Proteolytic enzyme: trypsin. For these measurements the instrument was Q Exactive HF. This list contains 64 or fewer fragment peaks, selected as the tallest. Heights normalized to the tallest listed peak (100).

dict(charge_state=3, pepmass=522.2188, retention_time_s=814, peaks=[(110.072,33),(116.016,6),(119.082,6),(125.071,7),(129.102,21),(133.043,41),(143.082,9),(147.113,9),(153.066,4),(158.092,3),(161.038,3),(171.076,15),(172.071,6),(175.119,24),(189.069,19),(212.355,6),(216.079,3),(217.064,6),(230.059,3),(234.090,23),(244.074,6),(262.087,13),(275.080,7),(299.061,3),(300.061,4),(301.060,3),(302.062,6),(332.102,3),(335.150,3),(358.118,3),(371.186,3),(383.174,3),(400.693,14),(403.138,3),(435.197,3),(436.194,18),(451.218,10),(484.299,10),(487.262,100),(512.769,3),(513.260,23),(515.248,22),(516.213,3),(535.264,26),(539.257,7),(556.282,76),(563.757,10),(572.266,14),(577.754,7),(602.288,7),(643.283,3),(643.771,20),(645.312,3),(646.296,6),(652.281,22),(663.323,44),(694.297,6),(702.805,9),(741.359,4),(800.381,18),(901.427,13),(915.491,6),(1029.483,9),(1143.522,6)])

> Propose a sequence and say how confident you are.
* C[Carbamidomethyl]TC[Carbamidomethyl]NGATHQVTC[Carbamidomethyl]R, 99%

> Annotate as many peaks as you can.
[(175.119, "y1"), (335.150, "y2"), (436.194, "y3"), (535.264, "y4"), (663.323, "y5"), (800.381, "y6"), (400.693, "y6²⁺"), (901.427, "y7"), (451.218, "y7²⁺"), (1029.483, "y9"), (515.248, "y9²⁺"), (1143.522, "y10"), (572.266, "y10²⁺"), (652.281, "y11²⁺"), (702.805, "y12²⁺"), (262.087, "b2"), (158.092, "y1-NH3"), (645.312, "y5-H2O"), (646.296, "y5-NH3"), (563.757, "y10-NH3²⁺"), (643.283, "y11-H2O²⁺"), (643.771, "y11-NH3²⁺"), (694.297, "y12-NH3²⁺"), (244.074, "b2-H2O"), (133.043, "a1"), (234.090, "a2"), (516.213, "parent-H2O³⁺"), (172.071, "int NG"), (275.080, "int C[Carbamidomethyl]N"), (332.102, "int C[Carbamidomethyl]NG"), (403.138, "int C[Carbamidomethyl]NGA"), (110.072, "immonium H")]

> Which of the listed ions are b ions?
b2.

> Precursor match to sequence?
Calculated m/z 522.2186 implies an error of +0.3 ppm.

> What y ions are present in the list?
y1, y2, y3, y4, y5, y6, y7, y9, y10, y11 and y12.